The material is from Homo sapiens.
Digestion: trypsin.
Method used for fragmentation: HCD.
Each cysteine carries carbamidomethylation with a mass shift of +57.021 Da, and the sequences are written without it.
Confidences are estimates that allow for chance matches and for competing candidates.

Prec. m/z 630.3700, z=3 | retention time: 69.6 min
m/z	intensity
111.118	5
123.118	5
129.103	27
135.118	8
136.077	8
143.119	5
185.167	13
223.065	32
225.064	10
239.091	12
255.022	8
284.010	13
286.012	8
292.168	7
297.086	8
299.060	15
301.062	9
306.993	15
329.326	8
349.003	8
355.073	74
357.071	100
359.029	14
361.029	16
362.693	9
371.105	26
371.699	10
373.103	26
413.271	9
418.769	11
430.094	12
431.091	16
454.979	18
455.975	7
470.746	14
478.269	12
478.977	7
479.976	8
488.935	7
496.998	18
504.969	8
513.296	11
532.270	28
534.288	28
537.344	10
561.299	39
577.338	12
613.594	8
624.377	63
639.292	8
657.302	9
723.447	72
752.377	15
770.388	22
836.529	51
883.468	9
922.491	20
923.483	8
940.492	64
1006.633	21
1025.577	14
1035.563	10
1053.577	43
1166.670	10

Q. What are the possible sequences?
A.
1. EGANREILGIIVSYKVK | high

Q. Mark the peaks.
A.
- 129.103: y1-H2O
- 136.077: Y immonium
- 418.769: y7++
- 470.746: b9++
- 478.269: internal-VSYK
- 537.344: y4
- 624.377: y5
- 639.292: b6-H2O
- 657.302: b6
- 723.447: y6
- 752.377: b7-H2O
- 770.388: b7
- 836.529: y7
- 883.468: b8
- 922.491: b9-H2O
- 940.492: b9
- 1006.633: y9
- 1025.577: a10
- 1035.563: b10-H2O
- 1053.577: b10
- 1166.670: b11

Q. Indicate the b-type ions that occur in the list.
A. b6, b7, b8, b9, b10 and b11.

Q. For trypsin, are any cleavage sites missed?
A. 2 skipped, after R5 and K15.